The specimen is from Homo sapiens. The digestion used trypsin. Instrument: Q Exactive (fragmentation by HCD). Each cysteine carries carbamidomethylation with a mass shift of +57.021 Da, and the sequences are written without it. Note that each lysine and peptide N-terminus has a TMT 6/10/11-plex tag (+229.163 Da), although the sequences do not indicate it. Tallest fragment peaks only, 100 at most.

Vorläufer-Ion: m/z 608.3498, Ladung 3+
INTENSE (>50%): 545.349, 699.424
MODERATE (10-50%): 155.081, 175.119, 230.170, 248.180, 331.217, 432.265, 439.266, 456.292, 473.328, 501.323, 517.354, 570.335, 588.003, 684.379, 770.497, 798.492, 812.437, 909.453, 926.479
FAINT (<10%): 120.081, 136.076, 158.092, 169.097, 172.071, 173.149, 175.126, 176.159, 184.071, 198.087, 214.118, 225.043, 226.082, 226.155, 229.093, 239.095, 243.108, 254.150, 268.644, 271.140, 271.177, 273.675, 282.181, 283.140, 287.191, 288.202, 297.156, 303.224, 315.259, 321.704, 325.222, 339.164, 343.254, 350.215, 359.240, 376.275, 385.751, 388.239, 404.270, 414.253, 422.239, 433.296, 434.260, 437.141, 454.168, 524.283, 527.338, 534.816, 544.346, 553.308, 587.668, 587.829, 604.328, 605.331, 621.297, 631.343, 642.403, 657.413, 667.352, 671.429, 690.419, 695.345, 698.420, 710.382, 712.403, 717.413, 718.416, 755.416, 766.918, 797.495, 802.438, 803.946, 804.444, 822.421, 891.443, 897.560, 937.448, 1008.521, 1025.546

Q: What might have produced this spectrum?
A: {"TTLPGVVNGANNPAIR": "99%"}

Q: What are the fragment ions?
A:
  175.119 y1
  288.202 y2
  359.240 y3
  456.292 y4
  570.335 y5
  684.379 y6
  755.416 y7
  812.437 y8
  926.479 y9
  1025.546 y10
  331.217 b1
  432.265 b2
  545.349 b3
  642.403 b4
  699.424 b5
  798.492 b6
  897.560 b7
  158.092 y1-NH3
  271.177 y2-NH3
  439.266 y4-NH3
  553.308 y5-NH3
  667.352 y6-NH3
  909.453 y9-NH3
  1008.521 y10-NH3
  414.253 b2-H2O
  527.338 b3-H2O
  303.224 a1
  404.270 a2
  517.354 a3
  671.429 a5
  770.497 a6
  155.081 internal-PG
  169.097 internal-PA
  172.071 internal-NG
  214.118 internal-VN
  229.093 internal-NN
  243.108 internal-NGA
  254.150 internal-PGV
  271.140 internal-VNG
  282.181 internal-PAI
  283.140 internal-NPA
  524.283 internal-PGVVNG
  230.170 whole tag

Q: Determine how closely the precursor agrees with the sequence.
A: Expected m/z 608.3494; deviation +0.6 ppm.

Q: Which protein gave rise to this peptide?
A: Acid sphingomyelinase-like phosphodiesterase 3b (SMPDL3B, Q92485), residues 308 to 323.